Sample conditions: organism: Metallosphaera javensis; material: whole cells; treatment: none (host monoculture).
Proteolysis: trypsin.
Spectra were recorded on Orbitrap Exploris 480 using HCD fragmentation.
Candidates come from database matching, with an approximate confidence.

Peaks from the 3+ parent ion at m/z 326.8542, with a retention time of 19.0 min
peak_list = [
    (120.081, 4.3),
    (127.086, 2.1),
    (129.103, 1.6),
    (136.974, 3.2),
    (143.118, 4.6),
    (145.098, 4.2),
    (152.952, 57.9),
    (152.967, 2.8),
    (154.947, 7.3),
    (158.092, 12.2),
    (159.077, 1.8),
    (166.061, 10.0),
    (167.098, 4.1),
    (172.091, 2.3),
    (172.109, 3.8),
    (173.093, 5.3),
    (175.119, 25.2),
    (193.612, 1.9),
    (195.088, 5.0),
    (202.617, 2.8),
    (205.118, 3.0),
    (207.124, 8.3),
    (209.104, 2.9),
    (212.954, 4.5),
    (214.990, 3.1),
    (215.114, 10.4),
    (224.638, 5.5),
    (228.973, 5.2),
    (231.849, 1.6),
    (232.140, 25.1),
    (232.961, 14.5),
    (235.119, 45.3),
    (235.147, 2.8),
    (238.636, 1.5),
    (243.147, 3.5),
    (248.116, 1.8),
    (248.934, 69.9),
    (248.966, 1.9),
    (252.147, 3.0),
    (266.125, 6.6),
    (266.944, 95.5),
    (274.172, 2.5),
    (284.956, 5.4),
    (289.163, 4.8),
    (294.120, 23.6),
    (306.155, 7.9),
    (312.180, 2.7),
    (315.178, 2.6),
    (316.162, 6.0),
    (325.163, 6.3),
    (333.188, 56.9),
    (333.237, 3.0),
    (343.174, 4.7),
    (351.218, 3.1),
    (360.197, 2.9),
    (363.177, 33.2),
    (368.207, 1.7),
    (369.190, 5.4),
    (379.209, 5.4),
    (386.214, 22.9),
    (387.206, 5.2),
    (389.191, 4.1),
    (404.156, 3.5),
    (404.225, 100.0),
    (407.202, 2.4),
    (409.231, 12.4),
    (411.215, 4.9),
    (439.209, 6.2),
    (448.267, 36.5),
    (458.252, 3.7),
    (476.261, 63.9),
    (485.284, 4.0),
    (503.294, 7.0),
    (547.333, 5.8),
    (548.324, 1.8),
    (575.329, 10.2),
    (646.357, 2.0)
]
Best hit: PHAGLVATGR
Chance of being right: 99%
Alternative assignments: none close
Chemical formula: C42H71N15O12 | Error: +0.1 ppm | Intensity explained: 55% | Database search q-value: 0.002 | Precursor neutral mass: 977.541 Da | Peptide ends: one end was not made by the enzyme | Residues the ladder does not order: P1-H2
Fragment assignments: 175.119 (y1), 232.140 (y2), 333.188 (y3), 167.098 (y3++), 404.225 (y4), 202.617 (y4++), 503.294 (y5), 235.119 (b2), 306.155 (b3), 363.177 (b4), 476.261 (b5), 238.636 (b5++), 575.329 (b6), 158.092 (y1-NH3), 215.114 (y2-NH3), 315.178 (y3-H2O), 316.162 (y3-NH3), 386.214 (y4-H2O), 193.612 (y4-H2O++), 485.284 (y5-H2O), 243.147 (y5-H2O++), 458.252 (b5-H2O), 207.124 (a2), 448.267 (a5), 547.333 (a6), 145.098 (internal AT-CO), 159.077 (internal TG), 173.093 (internal AT), 209.104 (internal HA), 266.125 (internal HAG), 379.209 (internal HAGL)